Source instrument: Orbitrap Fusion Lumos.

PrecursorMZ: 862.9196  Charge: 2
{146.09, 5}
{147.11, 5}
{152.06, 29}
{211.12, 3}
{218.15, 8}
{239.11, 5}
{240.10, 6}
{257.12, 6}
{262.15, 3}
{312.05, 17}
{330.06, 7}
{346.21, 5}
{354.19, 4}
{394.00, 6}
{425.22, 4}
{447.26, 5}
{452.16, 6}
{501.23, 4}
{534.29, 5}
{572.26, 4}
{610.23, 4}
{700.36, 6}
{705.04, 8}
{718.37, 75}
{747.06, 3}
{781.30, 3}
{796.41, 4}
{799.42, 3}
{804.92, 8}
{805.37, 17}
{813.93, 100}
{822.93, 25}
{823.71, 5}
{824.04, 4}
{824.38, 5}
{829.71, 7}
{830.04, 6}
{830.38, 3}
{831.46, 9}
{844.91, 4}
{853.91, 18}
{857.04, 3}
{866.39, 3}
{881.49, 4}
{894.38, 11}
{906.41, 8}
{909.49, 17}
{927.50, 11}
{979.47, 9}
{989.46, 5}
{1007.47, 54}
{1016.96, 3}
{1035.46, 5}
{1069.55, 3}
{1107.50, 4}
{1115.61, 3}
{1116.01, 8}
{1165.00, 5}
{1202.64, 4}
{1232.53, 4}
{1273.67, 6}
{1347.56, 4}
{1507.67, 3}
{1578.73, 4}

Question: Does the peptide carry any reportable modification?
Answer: Yes. Modification entry: phosphorylation on T4.

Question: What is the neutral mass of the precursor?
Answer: 1723.825 Da, the result of (m/z minus 1.00728) times 2.

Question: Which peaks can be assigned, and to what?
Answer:
* 147.11 = y1
* 218.15 = y2
* 346.21 = y4
* 447.26 = y5
* 534.29 = y6
* 718.37 = y8
* 831.46 = y9
* 1115.61 = y12
* 1202.64 = y13
* 1273.67 = y14
* 452.16 = b4
* 610.23 = b6
* 781.30 = b8
* 894.38 = b9
* 1007.47 = b10
* 1578.73 = b17
* 700.36 = y8-H2O
* 354.19 = b4-H3PO4
* 425.22 = b5-H3PO4
* 796.41 = b9-H3PO4
* 909.49 = b10-H3PO4
* 989.46 = b10-H2O
* 866.39 = a9
* 979.47 = a10
* 813.93 = parent-H3PO4++
* 853.91 = parent-H2O++
* 501.23 = internal-PSSTGA

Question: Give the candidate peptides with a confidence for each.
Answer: GGRT[Phospho]ASGNIIPSSTGAAK, probability 98%

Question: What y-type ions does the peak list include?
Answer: y1, y2, y4, y5, y6, y8, y9, y12, y13 and y14.

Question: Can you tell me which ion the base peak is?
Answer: m/z 813.93 is identified as parent-H3PO4++, representing the whole peptide after loss of phosphoric acid.